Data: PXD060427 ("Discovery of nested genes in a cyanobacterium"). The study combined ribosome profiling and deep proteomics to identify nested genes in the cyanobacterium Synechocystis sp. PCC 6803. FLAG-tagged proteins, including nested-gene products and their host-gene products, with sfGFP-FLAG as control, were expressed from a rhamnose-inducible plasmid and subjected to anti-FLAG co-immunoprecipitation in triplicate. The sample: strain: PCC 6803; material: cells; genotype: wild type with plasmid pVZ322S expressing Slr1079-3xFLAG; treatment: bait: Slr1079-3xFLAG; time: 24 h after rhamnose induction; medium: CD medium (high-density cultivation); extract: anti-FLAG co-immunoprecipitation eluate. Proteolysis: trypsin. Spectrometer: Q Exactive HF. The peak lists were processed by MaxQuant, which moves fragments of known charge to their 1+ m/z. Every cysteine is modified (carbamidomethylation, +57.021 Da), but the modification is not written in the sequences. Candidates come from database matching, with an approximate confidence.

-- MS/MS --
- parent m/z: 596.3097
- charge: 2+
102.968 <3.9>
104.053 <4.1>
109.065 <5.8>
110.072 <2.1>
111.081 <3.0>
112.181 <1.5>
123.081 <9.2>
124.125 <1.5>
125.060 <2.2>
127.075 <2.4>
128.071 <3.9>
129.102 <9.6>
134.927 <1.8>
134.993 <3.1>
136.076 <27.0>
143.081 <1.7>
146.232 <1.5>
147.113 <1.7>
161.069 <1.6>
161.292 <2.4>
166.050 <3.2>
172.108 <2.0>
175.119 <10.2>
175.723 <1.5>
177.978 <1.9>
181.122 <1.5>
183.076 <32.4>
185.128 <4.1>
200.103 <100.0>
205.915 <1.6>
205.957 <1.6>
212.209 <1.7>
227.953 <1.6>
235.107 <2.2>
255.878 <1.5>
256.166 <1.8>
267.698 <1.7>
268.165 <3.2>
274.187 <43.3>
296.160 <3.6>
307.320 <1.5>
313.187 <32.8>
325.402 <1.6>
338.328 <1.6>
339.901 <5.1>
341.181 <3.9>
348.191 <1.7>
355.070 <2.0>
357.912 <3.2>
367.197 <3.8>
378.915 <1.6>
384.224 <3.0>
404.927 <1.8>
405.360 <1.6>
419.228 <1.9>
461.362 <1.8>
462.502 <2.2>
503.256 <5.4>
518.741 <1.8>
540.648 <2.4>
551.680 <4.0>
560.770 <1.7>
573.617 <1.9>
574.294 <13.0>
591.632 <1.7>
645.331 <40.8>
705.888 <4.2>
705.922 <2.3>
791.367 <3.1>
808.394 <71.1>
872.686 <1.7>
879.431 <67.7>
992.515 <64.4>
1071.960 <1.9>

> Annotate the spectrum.
y1 +R: 175.119
y2 +V: 274.187
y4 +ND: 503.256
y5 +A: 574.294
y6 +A: 645.331
y7 +Y: 808.394
y8 +A: 879.431
y9 +L: 992.515
b2 +AQ: 200.103
b3 +L: 313.187
b4 +A: 384.224
y7-17: 791.367
b2-17: 183.076
b3-17: 296.160
b4-17: 367.197
a2: 172.108
internal-AA: 143.081
internal-LA: 185.128
internal-AY: 235.107
internal-LAY: 348.191
internal-LAYA: 419.228
Imm-Y: 136.076

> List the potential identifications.
#1 AQLAYAANDVR | 0.99